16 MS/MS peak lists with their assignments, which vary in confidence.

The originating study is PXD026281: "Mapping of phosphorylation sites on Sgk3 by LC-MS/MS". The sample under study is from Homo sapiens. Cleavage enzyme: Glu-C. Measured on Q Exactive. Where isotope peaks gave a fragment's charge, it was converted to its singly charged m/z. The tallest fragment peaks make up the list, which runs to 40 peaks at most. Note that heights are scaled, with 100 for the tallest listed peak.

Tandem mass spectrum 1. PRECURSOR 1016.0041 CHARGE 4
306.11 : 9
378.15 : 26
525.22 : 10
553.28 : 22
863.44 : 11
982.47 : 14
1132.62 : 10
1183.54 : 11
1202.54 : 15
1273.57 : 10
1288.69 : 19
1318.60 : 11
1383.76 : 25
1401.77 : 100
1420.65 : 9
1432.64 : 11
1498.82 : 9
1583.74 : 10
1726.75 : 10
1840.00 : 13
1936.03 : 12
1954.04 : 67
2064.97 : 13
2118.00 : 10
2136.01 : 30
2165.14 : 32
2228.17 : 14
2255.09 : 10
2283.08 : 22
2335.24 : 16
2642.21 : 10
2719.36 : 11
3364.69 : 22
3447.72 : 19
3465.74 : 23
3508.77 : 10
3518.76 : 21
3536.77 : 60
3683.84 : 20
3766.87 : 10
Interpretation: SLSW(diox)ADLVQKKIPPPFNPNVAGPDDIRNFDTAFTEE 0.35
Measured neutral mass: 4059.987 Da
Fragment assignments:
306.11 : 9 <internal-SW(diox)>
378.15 : 26 <y3>
525.22 : 10 <y4>
553.28 : 22 <internal-PPPFN>
863.44 : 11 <?>
982.47 : 14 <?>
1132.62 : 10 <?>
1183.54 : 11 <?>
1202.54 : 15 <?>
1273.57 : 10 <y23-NH3++>
1288.69 : 19 <b11>
1318.60 : 11 <?>
1383.76 : 25 <b12-H2O>
1401.77 : 100 <b12>
1420.65 : 9 <?>
1432.64 : 11 <?>
1498.82 : 9 <b13>
1583.74 : 10 <?>
1726.75 : 10 <y15>
1840.00 : 13 <b16>
1936.03 : 12 <b17-H2O>
1954.04 : 67 <b17>
2064.97 : 13 <?>
2118.00 : 10 <?>
2136.01 : 30 <?>
2165.14 : 32 <b19>
2228.17 : 14 <?>
2255.09 : 10 <?>
2283.08 : 22 <?>
2335.24 : 16 <b21>
2642.21 : 10 <y24-H2O>
2719.36 : 11 <b25>
3364.69 : 22 <b30>
3447.72 : 19 <b31-H2O>
3465.74 : 23 <b31>
3508.77 : 10 <a32>
3518.76 : 21 <b32-H2O>
3536.77 : 60 <b32>
3683.84 : 20 <b33>
3766.87 : 10 <b34-H2O>

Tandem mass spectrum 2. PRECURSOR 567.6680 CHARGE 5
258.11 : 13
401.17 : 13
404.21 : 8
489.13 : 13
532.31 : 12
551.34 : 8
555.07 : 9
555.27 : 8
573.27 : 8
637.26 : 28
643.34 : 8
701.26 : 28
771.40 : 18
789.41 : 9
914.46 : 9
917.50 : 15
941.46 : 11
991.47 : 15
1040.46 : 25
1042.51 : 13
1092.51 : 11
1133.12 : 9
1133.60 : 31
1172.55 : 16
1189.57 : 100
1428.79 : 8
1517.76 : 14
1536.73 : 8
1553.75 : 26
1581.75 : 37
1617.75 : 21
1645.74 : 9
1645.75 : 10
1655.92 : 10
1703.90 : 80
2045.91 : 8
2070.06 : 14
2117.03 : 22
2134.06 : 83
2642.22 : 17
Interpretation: KMM(diox)YDQRQKSM(ox)GLPTSDEQKKQE 0.20; or KM(diox)MYDQRQKSM(ox)GLPTSDEQKKQE 0.20
Too few site-determining ions to place the modification firmly.
Measured neutral mass: 2833.304 Da
Fragment assignments, taking the likeliest candidate:
258.11 : 13 <y2-H2O>
401.17 : 13 <internal-PTSD>
404.21 : 8 <y3>
489.13 : 13 <?>
532.31 : 12 <y4>
551.34 : 8 <?>
555.07 : 9 <?>
555.27 : 8 <?>
573.27 : 8 <?>
637.26 : 28 <?>
643.34 : 8 <y5-NH3>
701.26 : 28 <b5>
771.40 : 18 <y6-H2O>
789.41 : 9 <y6>
914.46 : 9 <?>
917.50 : 15 <?>
941.46 : 11 <?>
991.47 : 15 <y8>
1040.46 : 25 <?>
1042.51 : 13 <?>
1092.51 : 11 <y9>
1133.12 : 9 <?>
1133.60 : 31 <?>
1172.55 : 16 <y10-NH3>
1189.57 : 100 <y10>
1428.79 : 8 <?>
1517.76 : 14 <?>
1536.73 : 8 <?>
1553.75 : 26 <?>
1581.75 : 37 <b13-CH4SO>
1617.75 : 21 <a13>
1645.74 : 9 <?>
1645.75 : 10 <b13>
1655.92 : 10 <?>
1703.90 : 80 <?>
2045.91 : 8 <b17>
2070.06 : 14 <y18-CH4SO>
2117.03 : 22 <y18-NH3>
2134.06 : 83 <y18>
2642.22 : 17 <y22-CH4SO>

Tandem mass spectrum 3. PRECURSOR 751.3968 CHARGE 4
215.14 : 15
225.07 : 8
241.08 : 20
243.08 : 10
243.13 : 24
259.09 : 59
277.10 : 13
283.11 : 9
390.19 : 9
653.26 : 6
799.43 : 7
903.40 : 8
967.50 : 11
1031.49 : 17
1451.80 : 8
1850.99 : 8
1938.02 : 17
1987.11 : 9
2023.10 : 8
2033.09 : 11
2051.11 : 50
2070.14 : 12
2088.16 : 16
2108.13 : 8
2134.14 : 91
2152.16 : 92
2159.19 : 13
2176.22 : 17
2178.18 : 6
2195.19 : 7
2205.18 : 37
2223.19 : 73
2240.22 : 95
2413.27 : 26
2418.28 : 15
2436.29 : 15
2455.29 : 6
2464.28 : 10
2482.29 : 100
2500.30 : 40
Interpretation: M(ox)YDNILHKPLSLRPGVSLTAW(kyn)SILEE 0.75; or MYDNILH(ox)KPLSLRPGVSLTAW(kyn)SILEE 0.05
Too few site-determining ions to place the modification firmly.
Taxon: Homo sapiens; Measured neutral mass: 3001.558 Da
Fragment assignments, taking the likeliest candidate:
215.14 : 15 <internal-LT>
225.07 : 8 <?>
241.08 : 20 <?>
243.08 : 10 <?>
243.13 : 24 <internal-LE>
259.09 : 59 <y2-H2O>
277.10 : 13 <y2>
283.11 : 9 <a2>
390.19 : 9 <y3>
653.26 : 6 <b5>
799.43 : 7 <b13++>
903.40 : 8 <b7>
967.50 : 11 <b8-CH4SO>
1031.49 : 17 <b8>
1451.80 : 8 <?>
1850.99 : 8 <b16>
1938.02 : 17 <b17>
1987.11 : 9 <b18-CH4SO>
2023.10 : 8 <a18>
2033.09 : 11 <b18-H2O>
2051.11 : 50 <b18>
2070.14 : 12 <?>
2088.16 : 16 <b19-CH4SO>
2108.13 : 8 <?>
2134.14 : 91 <b19-H2O>
2152.16 : 92 <b19>
2159.19 : 13 <b20-CH4SO>
2176.22 : 17 <?>
2178.18 : 6 <?>
2195.19 : 7 <a20>
2205.18 : 37 <b20-H2O>
2223.19 : 73 <b20>
2240.22 : 95 <?>
2413.27 : 26 <b21>
2418.28 : 15 <?>
2436.29 : 15 <b22-CH4SO>
2455.29 : 6 <?>
2464.28 : 10 <?>
2482.29 : 100 <b22-H2O>
2500.30 : 40 <b22>

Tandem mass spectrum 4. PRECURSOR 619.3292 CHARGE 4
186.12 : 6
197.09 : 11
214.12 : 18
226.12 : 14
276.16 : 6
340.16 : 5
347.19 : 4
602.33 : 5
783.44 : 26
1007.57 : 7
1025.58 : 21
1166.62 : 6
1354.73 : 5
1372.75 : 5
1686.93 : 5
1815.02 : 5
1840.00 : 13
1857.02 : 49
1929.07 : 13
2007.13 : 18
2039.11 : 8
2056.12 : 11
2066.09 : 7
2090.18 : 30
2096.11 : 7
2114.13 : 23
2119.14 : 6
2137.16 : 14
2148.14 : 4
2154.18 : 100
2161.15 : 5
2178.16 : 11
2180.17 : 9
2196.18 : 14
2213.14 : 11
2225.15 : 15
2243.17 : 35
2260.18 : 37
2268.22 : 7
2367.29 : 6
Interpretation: VNPQNKAARLQISM(diox)C(cam)QKKAKE 0.35
Measured neutral mass: 2473.288 Da
Fragment assignments:
186.12 : 6 <a2>
197.09 : 11 <b2-NH3>
214.12 : 18 <b2>
226.12 : 14 <?>
276.16 : 6 <y2>
340.16 : 5 <?>
347.19 : 4 <y3>
602.33 : 5 <b11-NH3++>
783.44 : 26 <?>
1007.57 : 7 <?>
1025.58 : 21 <?>
1166.62 : 6 <?>
1354.73 : 5 <?>
1372.75 : 5 <?>
1686.93 : 5 <?>
1815.02 : 5 <?>
1840.00 : 13 <?>
1857.02 : 49 <?>
1929.07 : 13 <?>
2007.13 : 18 <?>
2039.11 : 8 <?>
2056.12 : 11 <?>
2066.09 : 7 <?>
2090.18 : 30 <?>
2096.11 : 7 <?>
2114.13 : 23 <?>
2119.14 : 6 <?>
2137.16 : 14 <?>
2148.14 : 4 <?>
2154.18 : 100 <?>
2161.15 : 5 <?>
2178.16 : 11 <?>
2180.17 : 9 <?>
2196.18 : 14 <?>
2213.14 : 11 <?>
2225.15 : 15 <?>
2243.17 : 35 <y19-H2O>
2260.18 : 37 <?>
2268.22 : 7 <?>
2367.29 : 6 <?>

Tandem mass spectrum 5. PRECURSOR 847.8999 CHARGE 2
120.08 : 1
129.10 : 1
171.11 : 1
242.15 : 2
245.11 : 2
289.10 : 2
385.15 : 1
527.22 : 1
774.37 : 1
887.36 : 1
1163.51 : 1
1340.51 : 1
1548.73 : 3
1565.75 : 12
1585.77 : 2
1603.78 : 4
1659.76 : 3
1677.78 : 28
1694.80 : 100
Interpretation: no peptide assigned
Measured neutral mass: 1693.785 Da

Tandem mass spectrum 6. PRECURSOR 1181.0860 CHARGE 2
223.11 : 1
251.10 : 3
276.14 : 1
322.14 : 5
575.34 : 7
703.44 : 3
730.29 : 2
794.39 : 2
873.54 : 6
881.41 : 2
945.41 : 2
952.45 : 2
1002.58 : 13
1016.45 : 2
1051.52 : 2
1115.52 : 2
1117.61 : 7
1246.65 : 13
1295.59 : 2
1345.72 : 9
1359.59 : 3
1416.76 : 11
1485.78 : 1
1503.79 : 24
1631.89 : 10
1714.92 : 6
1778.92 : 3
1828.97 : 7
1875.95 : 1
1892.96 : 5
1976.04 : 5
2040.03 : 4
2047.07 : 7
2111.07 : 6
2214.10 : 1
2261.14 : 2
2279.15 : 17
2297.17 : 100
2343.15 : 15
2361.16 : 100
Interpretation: SYAFNM(ox)KSAVEDEGLKGK(me3)ISE 0.85
Chemical formula: C103H165N25O36S; Bonds covered: 15 of 20; Taxon: Homo sapiens; Measured neutral mass: 2360.157 Da
Fragment assignments:
223.11 : 1 <a2>
251.10 : 3 <b2>
276.14 : 1 <?>
322.14 : 5 <b3>
575.34 : 7 <y5>
703.44 : 3 <y6>
730.29 : 2 <b6>
794.39 : 2 <b7-CH4SO>
873.54 : 6 <y8>
881.41 : 2 <b8-CH4SO>
945.41 : 2 <b8>
952.45 : 2 <b9-CH4SO>
1002.58 : 13 <y9>
1016.45 : 2 <b9>
1051.52 : 2 <b10-CH4SO>
1115.52 : 2 <b10>
1117.61 : 7 <y10>
1246.65 : 13 <y11>
1295.59 : 2 <b12-CH4SO>
1345.72 : 9 <y12>
1359.59 : 3 <b12>
1416.76 : 11 <y13>
1485.78 : 1 <y14-H2O>
1503.79 : 24 <y14>
1631.89 : 10 <y15>
1714.92 : 6 <y16-CH4SO>
1778.92 : 3 <y16>
1828.97 : 7 <y17-CH4SO>
1875.95 : 1 <y17-NH3>
1892.96 : 5 <y17>
1976.04 : 5 <y18-CH4SO>
2040.03 : 4 <y18>
2047.07 : 7 <y19-CH4SO>
2111.07 : 6 <y19>
2214.10 : 1 <b20>
2261.14 : 2 <?>
2279.15 : 17 <?>
2297.17 : 100 <?>
2343.15 : 15 <?>
2361.16 : 100 <parent>

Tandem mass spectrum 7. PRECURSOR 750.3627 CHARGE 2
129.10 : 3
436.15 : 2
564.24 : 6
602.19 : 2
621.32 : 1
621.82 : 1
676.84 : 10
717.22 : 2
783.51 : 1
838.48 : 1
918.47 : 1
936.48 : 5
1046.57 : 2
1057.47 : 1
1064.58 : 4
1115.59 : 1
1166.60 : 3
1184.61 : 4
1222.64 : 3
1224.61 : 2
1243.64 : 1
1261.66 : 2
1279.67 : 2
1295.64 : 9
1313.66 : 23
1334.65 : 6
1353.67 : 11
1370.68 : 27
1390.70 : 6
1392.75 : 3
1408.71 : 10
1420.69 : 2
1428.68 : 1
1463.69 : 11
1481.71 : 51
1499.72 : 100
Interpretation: ADKKKVLDKC(cam)QE + a calcium ion in place of two protons (+37.947 Da) (site open) 0.90
Taxon: Homo sapiens; Measured neutral mass: 1498.711 Da
Fragment assignments:
129.10 : 3 <?>
436.15 : 2 <y3>
564.24 : 6 <y4>
602.19 : 2 <?>
621.32 : 1 <?>
621.82 : 1 <?>
676.84 : 10 <b11++>
717.22 : 2 <y5>
783.51 : 1 <b7>
838.48 : 1 <?>
918.47 : 1 <b8-H2O>
936.48 : 5 <b8>
1046.57 : 2 <b9-H2O>
1057.47 : 1 <y8>
1064.58 : 4 <b9>
1115.59 : 1 <?>
1166.60 : 3 <?>
1184.61 : 4 <?>
1222.64 : 3 <?>
1224.61 : 2 <b10>
1243.64 : 1 <?>
1261.66 : 2 <?>
1279.67 : 2 <?>
1295.64 : 9 <y10-H2O>
1313.66 : 23 <y10>
1334.65 : 6 <b11-H2O>
1353.67 : 11 <?>
1370.68 : 27 <?>
1390.70 : 6 <?>
1392.75 : 3 <?>
1408.71 : 10 <?>
1420.69 : 2 <?>
1428.68 : 1 <y11>
1463.69 : 11 <?>
1481.71 : 51 <?>
1499.72 : 100 <parent>

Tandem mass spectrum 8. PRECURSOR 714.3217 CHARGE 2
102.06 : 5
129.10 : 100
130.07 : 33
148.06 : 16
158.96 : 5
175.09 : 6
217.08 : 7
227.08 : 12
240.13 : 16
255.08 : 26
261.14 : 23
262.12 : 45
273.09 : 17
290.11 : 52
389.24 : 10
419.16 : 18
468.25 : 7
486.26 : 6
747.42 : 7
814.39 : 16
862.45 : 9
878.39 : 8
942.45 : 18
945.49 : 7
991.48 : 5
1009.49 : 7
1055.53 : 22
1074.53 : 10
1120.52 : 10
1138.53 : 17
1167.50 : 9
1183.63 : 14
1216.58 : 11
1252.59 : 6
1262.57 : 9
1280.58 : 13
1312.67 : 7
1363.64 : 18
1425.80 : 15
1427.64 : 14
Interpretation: SW(ox)EM(ox)DTKEKLE 0.75
Measured neutral mass: 1426.629 Da
Fragment assignments:
102.06 : 5 <immonium E>
129.10 : 100 <?>
130.07 : 33 <?>
148.06 : 16 <y1>
158.96 : 5 <?>
175.09 : 6 <?>
217.08 : 7 <?>
227.08 : 12 <?>
240.13 : 16 <?>
255.08 : 26 <?>
261.14 : 23 <y2>
262.12 : 45 <a2>
273.09 : 17 <?>
290.11 : 52 <b2>
389.24 : 10 <y3>
419.16 : 18 <b3>
468.25 : 7 <?>
486.26 : 6 <?>
747.42 : 7 <y6>
814.39 : 16 <?>
862.45 : 9 <y7>
878.39 : 8 <?>
942.45 : 18 <?>
945.49 : 7 <y8-CH4SO>
991.48 : 5 <y8-H2O>
1009.49 : 7 <y8>
1055.53 : 22 <?>
1074.53 : 10 <y9-CH4SO>
1120.52 : 10 <y9-H2O>
1138.53 : 17 <y9>
1167.50 : 9 <b9>
1183.63 : 14 <?>
1216.58 : 11 <b10-CH4SO>
1252.59 : 6 <a10>
1262.57 : 9 <b10-H2O>
1280.58 : 13 <b10>
1312.67 : 7 <?>
1363.64 : 18 <?>
1425.80 : 15 <?>
1427.64 : 14 <?>

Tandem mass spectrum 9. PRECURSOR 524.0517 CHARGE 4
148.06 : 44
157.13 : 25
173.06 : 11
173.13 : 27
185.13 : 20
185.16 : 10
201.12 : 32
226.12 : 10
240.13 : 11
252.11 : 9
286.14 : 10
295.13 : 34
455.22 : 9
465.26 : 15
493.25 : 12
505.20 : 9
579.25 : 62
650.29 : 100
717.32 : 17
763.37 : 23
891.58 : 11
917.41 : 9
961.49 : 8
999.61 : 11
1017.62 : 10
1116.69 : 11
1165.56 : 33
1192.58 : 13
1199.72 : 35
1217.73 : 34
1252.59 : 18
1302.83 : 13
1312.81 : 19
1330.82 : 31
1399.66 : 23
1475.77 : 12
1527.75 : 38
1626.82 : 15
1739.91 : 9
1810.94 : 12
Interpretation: SLIAKKIHPQTIIAGW(diox)RE 0.40
Measured neutral mass: 2092.178 Da
Fragment assignments:
148.06 : 44 <y1>
157.13 : 25 <internal-IA-CO>
173.06 : 11 <?>
173.13 : 27 <a2>
185.13 : 20 <internal-IA>
185.16 : 10 <?>
201.12 : 32 <b2>
226.12 : 10 <internal-PQ>
240.13 : 11 <?>
252.11 : 9 <?>
286.14 : 10 <?>
295.13 : 34 <?>
455.22 : 9 <?>
465.26 : 15 <?>
493.25 : 12 <?>
505.20 : 9 <y3-NH3>
579.25 : 62 <y4>
650.29 : 100 <y5>
717.32 : 17 <?>
763.37 : 23 <y6>
891.58 : 11 <b8>
917.41 : 9 <?>
961.49 : 8 <?>
999.61 : 11 <?>
1017.62 : 10 <?>
1116.69 : 11 <b10>
1165.56 : 33 <?>
1192.58 : 13 <?>
1199.72 : 35 <b11-H2O>
1217.73 : 34 <b11>
1252.59 : 18 <?>
1302.83 : 13 <a12>
1312.81 : 19 <b12-H2O>
1330.82 : 31 <b12>
1399.66 : 23 <?>
1475.77 : 12 <?>
1527.75 : 38 <?>
1626.82 : 15 <?>
1739.91 : 9 <?>
1810.94 : 12 <?>

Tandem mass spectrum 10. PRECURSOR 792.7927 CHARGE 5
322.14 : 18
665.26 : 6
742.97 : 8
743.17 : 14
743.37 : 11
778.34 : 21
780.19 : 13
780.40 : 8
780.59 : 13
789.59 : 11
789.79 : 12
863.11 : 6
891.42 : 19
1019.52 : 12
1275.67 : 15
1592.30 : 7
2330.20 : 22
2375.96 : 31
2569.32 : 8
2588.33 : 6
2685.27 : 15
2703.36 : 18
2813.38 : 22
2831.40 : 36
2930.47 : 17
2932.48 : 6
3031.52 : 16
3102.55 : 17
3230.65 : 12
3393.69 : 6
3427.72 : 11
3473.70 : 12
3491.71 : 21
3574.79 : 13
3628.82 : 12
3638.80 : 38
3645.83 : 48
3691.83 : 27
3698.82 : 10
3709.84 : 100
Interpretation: SYAFNM(ox)KATVEDEKLQGK(me3)INDEDKQKILDKC(cam)NE 0.45; or SYAFNM(ox)KATVEDEK(me3)LQGKINDEDKQKILDKC(cam)NE 0.20; or SYAFNM(ox)K(me3)ATVEDEKLQGKINDEDKQKILDKC(cam)NE 0.10
Too few site-determining ions to place the modification firmly.
Measured neutral mass: 3958.927 Da
Fragment assignments, taking the likeliest candidate:
322.14 : 18 <b3>
665.26 : 6 <y5>
742.97 : 8 <?>
743.17 : 14 <?>
743.37 : 11 <?>
778.34 : 21 <y6>
780.19 : 13 <?>
780.40 : 8 <?>
780.59 : 13 <?>
789.59 : 11 <?>
789.79 : 12 <?>
863.11 : 6 <y21+++>
891.42 : 19 <y7>
1019.52 : 12 <y8>
1275.67 : 15 <y10>
1592.30 : 7 <?>
2330.20 : 22 <y19>
2375.96 : 31 <?>
2569.32 : 8 <y21-H2O>
2588.33 : 6 <?>
2685.27 : 15 <b23>
2703.36 : 18 <?>
2813.38 : 22 <b24>
2831.40 : 36 <y23>
2930.47 : 17 <y24>
2932.48 : 6 <?>
3031.52 : 16 <y25>
3102.55 : 17 <y26>
3230.65 : 12 <y27>
3393.69 : 6 <b29-NH3>
3427.72 : 11 <y29-CH4SO>
3473.70 : 12 <y29-H2O>
3491.71 : 21 <y29>
3574.79 : 13 <y30-CH4SO>
3628.82 : 12 <?>
3638.80 : 38 <y30>
3645.83 : 48 <y31-CH4SO>
3691.83 : 27 <y31-H2O>
3698.82 : 10 <b31>
3709.84 : 100 <y31>

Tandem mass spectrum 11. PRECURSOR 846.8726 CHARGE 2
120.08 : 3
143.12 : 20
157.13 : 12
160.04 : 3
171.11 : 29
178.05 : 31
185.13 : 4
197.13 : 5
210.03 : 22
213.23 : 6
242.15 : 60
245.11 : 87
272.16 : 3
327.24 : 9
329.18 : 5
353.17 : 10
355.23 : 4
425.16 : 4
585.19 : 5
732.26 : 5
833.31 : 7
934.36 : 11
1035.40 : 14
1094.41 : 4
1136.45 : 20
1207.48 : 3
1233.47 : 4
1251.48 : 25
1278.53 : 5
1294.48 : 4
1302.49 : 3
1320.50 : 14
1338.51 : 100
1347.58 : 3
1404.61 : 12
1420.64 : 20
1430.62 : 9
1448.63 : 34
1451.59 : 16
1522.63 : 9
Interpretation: no reliable match
Measured neutral mass: 1691.731 Da

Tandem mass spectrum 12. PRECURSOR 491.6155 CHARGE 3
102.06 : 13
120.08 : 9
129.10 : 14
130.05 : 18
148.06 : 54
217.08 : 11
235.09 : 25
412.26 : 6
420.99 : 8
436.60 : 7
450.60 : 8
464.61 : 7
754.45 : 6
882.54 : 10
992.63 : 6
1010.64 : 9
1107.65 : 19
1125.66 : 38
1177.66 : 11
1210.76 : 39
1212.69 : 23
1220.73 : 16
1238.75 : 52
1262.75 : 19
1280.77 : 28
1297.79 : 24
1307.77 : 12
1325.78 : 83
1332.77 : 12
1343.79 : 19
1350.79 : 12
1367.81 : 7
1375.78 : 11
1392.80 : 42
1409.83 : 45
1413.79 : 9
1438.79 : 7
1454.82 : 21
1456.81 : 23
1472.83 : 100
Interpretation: FKRKH(cam)KKDISE 0.35; or FK(cam)RKHKKDISE 0.20; or FKRK(cam)HKKDISE 0.15
Too few site-determining ions to place the modification firmly.
Measured neutral mass: 1471.825 Da
Fragment assignments, taking the likeliest candidate:
102.06 : 13 <immonium E>
120.08 : 9 <immonium F>
129.10 : 14 <?>
130.05 : 18 <y1-H2O>
148.06 : 54 <y1>
217.08 : 11 <y2-H2O>
235.09 : 25 <y2>
412.26 : 6 <?>
420.99 : 8 <?>
436.60 : 7 <?>
450.60 : 8 <?>
464.61 : 7 <?>
754.45 : 6 <b5>
882.54 : 10 <b6>
992.63 : 6 <b7-H2O>
1010.64 : 9 <b7>
1107.65 : 19 <b8-H2O>
1125.66 : 38 <b8>
1177.66 : 11 <?>
1210.76 : 39 <a9>
1212.69 : 23 <?>
1220.73 : 16 <b9-H2O>
1238.75 : 52 <b9>
1262.75 : 19 <?>
1280.77 : 28 <?>
1297.79 : 24 <a10>
1307.77 : 12 <b10-H2O>
1325.78 : 83 <b10>
1332.77 : 12 <?>
1343.79 : 19 <?>
1350.79 : 12 <?>
1367.81 : 7 <?>
1375.78 : 11 <?>
1392.80 : 42 <?>
1409.83 : 45 <?>
1413.79 : 9 <?>
1438.79 : 7 <?>
1454.82 : 21 <?>
1456.81 : 23 <?>
1472.83 : 100 <parent>

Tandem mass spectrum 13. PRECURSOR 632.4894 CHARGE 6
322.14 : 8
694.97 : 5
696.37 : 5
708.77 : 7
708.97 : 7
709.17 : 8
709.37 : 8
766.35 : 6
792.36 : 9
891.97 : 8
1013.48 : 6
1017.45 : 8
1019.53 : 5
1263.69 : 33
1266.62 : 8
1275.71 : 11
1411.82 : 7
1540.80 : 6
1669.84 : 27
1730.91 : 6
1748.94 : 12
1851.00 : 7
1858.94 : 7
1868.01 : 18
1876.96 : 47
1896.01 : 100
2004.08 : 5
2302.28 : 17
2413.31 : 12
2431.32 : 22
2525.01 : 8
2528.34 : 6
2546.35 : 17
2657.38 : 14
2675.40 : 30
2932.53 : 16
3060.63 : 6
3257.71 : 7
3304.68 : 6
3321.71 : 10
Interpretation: no peptide assigned
Measured neutral mass: 3788.893 Da

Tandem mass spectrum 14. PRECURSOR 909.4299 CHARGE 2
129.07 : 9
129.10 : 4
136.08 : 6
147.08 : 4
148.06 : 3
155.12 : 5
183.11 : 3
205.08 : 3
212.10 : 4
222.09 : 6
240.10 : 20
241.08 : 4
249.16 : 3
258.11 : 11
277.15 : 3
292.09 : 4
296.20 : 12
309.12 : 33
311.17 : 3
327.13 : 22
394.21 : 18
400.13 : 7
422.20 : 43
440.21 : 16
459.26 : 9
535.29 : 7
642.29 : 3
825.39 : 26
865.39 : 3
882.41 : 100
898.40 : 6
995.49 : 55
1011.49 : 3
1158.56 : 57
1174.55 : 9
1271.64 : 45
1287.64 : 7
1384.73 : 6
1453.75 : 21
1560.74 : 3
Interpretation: no reliable match
Measured neutral mass: 1816.845 Da

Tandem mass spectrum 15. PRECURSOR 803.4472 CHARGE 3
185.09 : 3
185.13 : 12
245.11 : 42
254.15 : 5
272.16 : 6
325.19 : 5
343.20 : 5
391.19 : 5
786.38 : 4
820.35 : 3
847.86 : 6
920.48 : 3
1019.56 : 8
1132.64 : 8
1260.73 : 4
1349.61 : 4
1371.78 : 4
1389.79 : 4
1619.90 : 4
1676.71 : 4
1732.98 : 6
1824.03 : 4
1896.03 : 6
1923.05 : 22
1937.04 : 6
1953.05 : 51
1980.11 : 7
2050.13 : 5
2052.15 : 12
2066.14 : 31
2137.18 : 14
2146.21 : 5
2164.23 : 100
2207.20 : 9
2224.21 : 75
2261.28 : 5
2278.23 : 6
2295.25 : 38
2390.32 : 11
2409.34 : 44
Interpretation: no peptide assigned
Measured neutral mass: 2407.320 Da

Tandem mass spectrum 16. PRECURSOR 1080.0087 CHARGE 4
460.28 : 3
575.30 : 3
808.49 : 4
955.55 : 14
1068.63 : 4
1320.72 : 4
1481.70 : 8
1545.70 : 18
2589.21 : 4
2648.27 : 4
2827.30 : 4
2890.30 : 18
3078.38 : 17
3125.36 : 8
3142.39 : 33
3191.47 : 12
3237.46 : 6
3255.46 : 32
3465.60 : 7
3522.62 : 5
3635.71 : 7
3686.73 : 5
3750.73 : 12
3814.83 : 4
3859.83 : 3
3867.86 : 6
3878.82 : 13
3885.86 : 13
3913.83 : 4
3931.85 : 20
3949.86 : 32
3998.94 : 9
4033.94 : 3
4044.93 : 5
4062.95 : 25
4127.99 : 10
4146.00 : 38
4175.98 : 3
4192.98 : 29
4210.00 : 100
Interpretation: no confident match
Measured neutral mass: 4316.006 Da